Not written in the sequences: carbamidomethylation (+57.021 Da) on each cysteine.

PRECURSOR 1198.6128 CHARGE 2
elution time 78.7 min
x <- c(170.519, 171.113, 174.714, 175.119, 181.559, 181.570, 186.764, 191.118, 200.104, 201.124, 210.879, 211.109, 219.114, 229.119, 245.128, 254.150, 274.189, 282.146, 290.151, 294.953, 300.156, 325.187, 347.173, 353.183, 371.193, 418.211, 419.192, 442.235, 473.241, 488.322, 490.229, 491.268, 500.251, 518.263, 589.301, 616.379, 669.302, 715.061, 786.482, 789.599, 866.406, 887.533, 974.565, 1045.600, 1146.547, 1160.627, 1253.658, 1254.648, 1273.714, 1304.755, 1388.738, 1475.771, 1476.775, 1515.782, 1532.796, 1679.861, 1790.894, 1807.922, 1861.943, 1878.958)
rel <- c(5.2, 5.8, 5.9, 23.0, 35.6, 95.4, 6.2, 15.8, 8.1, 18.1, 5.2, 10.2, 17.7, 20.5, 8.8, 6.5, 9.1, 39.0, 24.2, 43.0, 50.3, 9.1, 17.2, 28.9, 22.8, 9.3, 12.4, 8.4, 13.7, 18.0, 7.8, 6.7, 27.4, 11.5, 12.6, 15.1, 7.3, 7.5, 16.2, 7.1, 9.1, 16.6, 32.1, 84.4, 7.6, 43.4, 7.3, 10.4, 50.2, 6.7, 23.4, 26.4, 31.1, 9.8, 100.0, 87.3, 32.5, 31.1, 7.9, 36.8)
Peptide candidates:
1. EVAAFAQFGSDLDASTK(ac)QTLVR, firm
Chemical formula: C105H166N28O36
Calculated mass: 2395.2020 Da
Precursor error: +3.8 ppm
Cleavages seen: 19 of 21
Matched peaks:
171.113,int VA
175.119,y1
191.118,int AF-CO
200.104,int AQ
201.124,a2
211.109,b2-H2O
219.114,int AF
229.119,b2
274.189,y2
282.146,b3-H2O
290.151,int AAF
300.156,b3
347.173,int FAQ
353.183,b4-H2O
371.193,b4
418.211,int AFAQ
488.322,y4
500.251,b5-H2O
518.263,b5
589.301,b6
616.379,y5
786.482,y6
887.533,y7
974.565,y8
1045.600,y9
1160.627,y10
1273.714,y11
1388.738,y12
1475.771,y13
1476.775,y13 isotope
1532.796,y14
1679.861,y15
1790.894,y16-NH3
1807.922,y16
1861.943,y17-NH3
1878.958,y17

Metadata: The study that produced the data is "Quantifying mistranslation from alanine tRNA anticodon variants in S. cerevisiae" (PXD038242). Species: Saccharomyces cerevisiae. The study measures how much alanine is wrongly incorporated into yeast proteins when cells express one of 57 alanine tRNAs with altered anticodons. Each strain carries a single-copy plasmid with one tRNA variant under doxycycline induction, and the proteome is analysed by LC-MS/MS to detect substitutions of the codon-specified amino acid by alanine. Recorded for this sample: material: cells; medium: medium lacking leucine and uracil. The protease used was trypsin. The spectra come from Orbitrap Eclipse, and fragmentation was by HCD.